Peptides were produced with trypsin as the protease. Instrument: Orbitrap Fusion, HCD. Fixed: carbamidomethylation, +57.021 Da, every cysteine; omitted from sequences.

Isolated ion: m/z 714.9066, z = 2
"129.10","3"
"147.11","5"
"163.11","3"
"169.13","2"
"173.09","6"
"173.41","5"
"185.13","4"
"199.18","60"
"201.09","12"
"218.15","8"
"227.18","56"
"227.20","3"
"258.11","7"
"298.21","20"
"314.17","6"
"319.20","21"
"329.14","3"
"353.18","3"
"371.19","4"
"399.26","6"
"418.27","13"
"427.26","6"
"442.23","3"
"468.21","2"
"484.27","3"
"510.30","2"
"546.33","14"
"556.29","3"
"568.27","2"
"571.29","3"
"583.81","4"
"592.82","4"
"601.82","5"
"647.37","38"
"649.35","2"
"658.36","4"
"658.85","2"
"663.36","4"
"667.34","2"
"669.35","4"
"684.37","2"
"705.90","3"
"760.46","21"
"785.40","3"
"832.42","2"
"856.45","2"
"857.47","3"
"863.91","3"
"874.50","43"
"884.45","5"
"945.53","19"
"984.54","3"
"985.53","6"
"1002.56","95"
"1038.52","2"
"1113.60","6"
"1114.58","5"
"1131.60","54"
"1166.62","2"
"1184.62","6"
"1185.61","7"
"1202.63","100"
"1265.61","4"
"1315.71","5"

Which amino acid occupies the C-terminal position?
K, lysine.

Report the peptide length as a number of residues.
Peptide length = 14 residues.

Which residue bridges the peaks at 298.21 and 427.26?
The gap amounts to 129.05; the matching residue is glutamate (E) at residue mass 129.04.

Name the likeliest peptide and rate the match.
LLAEGANLTQVTAK
Estimated probability: 0.99
Could also be: none found

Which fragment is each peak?
147.11 [y1], 218.15 [y2], 319.20 [y3], 418.27 [y4], 546.33 [y5], 647.37 [y6], 760.46 [y7], 874.50 [y8], 945.53 [y9], 1002.56 [y10], 1131.60 [y11], 1202.63 [y12], 601.82 [y12++], 1315.71 [y13], 658.36 [y13++], 227.18 [b2], 298.21 [b3], 427.26 [b4], 484.27 [b5], 669.35 [b7], 129.10 [y1-H2O], 857.47 [y8-NH3], 984.54 [y10-H2O], 985.53 [y10-NH3], 1113.60 [y11-H2O], 1114.58 [y11-NH3], 1184.62 [y12-H2O], 1185.61 [y12-NH3], 592.82 [y12-H2O++], 649.35 [y13-H2O++], 199.18 [a2], 399.26 [a4], 705.90 [prec-H2O++], 173.09 [internal TA], 185.13 [internal LA], 201.09 [internal AE], 258.11 [internal AEG], 314.17 [internal LAE], 329.14 [internal AEGA], 371.19 [internal LAEG]

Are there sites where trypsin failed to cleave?
The peptide contains none.

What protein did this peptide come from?
2-phospho-L-lactate transferase (cofD, A0A0D8FXU7), residues 103 to 116.

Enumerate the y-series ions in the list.
y1, y2, y3, y4, y5, y6, y7, y8, y9, y10, y11, y12 and y13.

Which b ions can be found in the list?
b2, b3, b4, b5 and b7.